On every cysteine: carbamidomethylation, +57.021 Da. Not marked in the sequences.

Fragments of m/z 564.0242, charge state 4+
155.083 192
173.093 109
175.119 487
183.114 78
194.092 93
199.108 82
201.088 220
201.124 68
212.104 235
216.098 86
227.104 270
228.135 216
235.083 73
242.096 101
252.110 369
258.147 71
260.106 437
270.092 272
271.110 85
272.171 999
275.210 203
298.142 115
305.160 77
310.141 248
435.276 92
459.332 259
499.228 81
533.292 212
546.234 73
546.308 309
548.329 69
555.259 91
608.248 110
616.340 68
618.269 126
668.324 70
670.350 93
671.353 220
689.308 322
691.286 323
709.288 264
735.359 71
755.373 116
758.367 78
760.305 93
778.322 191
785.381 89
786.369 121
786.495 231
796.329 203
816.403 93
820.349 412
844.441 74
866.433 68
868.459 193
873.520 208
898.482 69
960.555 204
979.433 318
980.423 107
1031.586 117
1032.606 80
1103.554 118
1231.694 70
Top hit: NHPGSDTSPEAEASSGGGGVALKK
Estimated confidence: 90%
Mods: none | Formula: C92H149N29O37 | Error: +0.3 ppm | Explained intensity: 28% | Backbone bonds with an ion: 11 of 23 | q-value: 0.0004 | Protein: Large neutral amino acids transporter small subunit 2 (Slc7a8, Q9QXW9) | Precursor neutral mass: 2252.068 Da | Stretches of unproven order: N1-H2, P3-D6, P9-E10, A11-E12, G16-V20, A21-L22
What each peak is:
| m/z | ion |
|---|---|
| 275.210 | y2 |
| 459.332 | y4 |
| 786.495 | y9 |
| 873.520 | y10 |
| 960.555 | y11 |
| 1031.586 | y12 |
| 616.340 | y14++ |
| 252.110 | b2 |
| 608.248 | b6 |
| 709.288 | b7 |
| 796.329 | b8 |
| 235.083 | b2-NH3 |
| 691.286 | b7-H2O |
| 778.322 | b8-H2O |
| 228.135 | internal GVA |
| 298.142 | internal PEA |

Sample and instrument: Species sampled: Mus musculus. Recorded for this sample: material: whole brain lysate immunoprecipitate; treatment: anti-Gαo IP, GTPγS; dose: 100 µM nucleotide; extract: gel plug in-gel tryptic digest. Protein cleavage by trypsin. Fragmentation was carried out by HCD, with Q Exactive Plus as the instrument.